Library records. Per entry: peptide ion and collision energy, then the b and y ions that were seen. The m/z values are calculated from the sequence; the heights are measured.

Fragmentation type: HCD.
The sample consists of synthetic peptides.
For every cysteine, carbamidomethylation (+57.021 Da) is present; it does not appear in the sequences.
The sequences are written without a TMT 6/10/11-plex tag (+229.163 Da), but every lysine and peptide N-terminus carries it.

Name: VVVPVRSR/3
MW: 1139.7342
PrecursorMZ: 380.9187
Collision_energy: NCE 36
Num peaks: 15
175.119 420 y1
209.630 20 y3 2+
262.151 140 y2
307.690 280 y5 2+
329.239 629 b1
357.224 100 y6 2+
406.759 190 y7 2+
418.252 30 y3
428.307 999 b2
517.320 40 y4
527.375 390 b3
614.373 380 y5
713.442 100 y6
723.497 20 b5
812.510 100 y7

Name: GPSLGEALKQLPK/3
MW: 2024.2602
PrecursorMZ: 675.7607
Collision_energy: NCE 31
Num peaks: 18
287.192 158 b1
376.276 105 y1
473.328 894 y2
536.368 158 y5 2+
584.361 105 b4
586.413 210 y3
592.910 105 y6 2+
628.429 315 y7 2+
656.405 579 b9 2+
714.471 210 y4
720.435 631 b10 2+
721.461 210 y9 2+
770.425 158 b6
776.977 999 b11 2+
778.003 158 y10 2+
841.462 105 b7
870.045 263 y12 2+
954.546 105 b8

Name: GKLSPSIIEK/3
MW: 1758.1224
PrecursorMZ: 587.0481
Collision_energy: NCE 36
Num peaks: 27
287.192 27 b1
309.705 13 y3 2+
322.728 120 b2 2+
376.276 466 y1
379.270 253 b3 2+
422.786 999 b4 2+
458.289 53 y6 2+
471.313 27 b5 2+
505.318 639 y2
514.829 853 b6 2+
571.371 639 b7 2+
618.402 679 y3
627.913 333 b8 2+
644.450 80 b2
692.434 266 b9 2+
731.486 200 y4
736.976 40 y9 2+
757.534 80 b3
818.518 186 y5
844.566 160 b4
915.571 559 y6
1002.603 173 y7
1028.651 80 b6
1115.687 67 y8
1141.734 93 b7
1254.819 53 b8
1383.861 40 b9

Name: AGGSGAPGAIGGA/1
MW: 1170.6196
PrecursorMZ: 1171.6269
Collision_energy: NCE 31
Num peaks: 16
301.207 90 b1
317.182 20 y4
358.229 50 b2
415.250 60 b3
502.282 120 b4
542.293 460 y7
559.304 280 b5
613.330 30 y8
630.341 999 b6
727.394 30 b7
784.415 140 b8
855.452 490 b9
871.427 20 y12
968.536 310 b10
1025.558 80 b11
1082.579 50 b12

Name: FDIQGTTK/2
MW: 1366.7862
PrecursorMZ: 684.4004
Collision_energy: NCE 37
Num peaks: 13
376.276 220 y1
377.239 170 b1
477.323 170 y2
492.266 999 b2
578.371 110 y3
605.350 220 b3
635.393 360 y4
733.408 230 b4
763.451 210 y5
790.430 90 b5
876.535 270 y6
891.477 80 b6
991.562 150 y7

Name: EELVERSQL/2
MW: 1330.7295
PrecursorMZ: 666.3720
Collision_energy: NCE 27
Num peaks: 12
359.213 270 b1
488.255 180 b2
493.279 360 b6 2+
503.294 280 y4
536.795 200 b7 2+
600.825 649 b8 2+
601.339 999 b3
700.408 300 b4
731.405 110 y6
829.450 280 b5
844.489 160 y7
973.531 170 y8

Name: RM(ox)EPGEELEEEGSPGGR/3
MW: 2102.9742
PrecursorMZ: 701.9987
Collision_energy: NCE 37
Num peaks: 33
175.119 200 y1
193.611 110 y4 2+
193.639 70 b1 2+
232.140 30 y2
267.157 40 b2 2+
289.162 80 y3
331.678 290 b3 2+
386.215 599 y4
386.271 60 b1
408.715 30 b5 2+
473.247 360 y5
515.744 30 y10 2+
530.268 999 y6
533.307 20 b2
537.758 559 b7 2+
594.300 140 b8 2+
658.821 270 b9 2+
659.311 849 y7
662.349 70 b3
721.823 50 y14 2+
723.343 200 b10 2+
787.864 130 b11 2+
788.353 829 y8
816.375 80 b12 2+
859.891 100 b13 2+
917.396 589 y9
945.466 30 b6
965.439 30 b16 2+
1030.480 260 y10
1074.509 50 b7
1159.523 110 y11
1288.565 20 y12
1442.639 110 y14

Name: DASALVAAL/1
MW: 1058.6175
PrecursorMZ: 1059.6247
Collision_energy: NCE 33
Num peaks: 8
345.197 130 b1
416.234 110 b2
503.266 200 b3
574.303 649 b4
687.387 999 b5
786.456 699 b6
857.493 460 b7
928.530 200 b8

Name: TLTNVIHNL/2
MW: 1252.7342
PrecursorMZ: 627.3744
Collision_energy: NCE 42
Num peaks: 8
246.145 40 y2
331.218 110 b1
383.204 120 y3
444.302 130 b2
545.350 180 b3
659.393 999 b4
758.461 599 b5
871.545 170 b6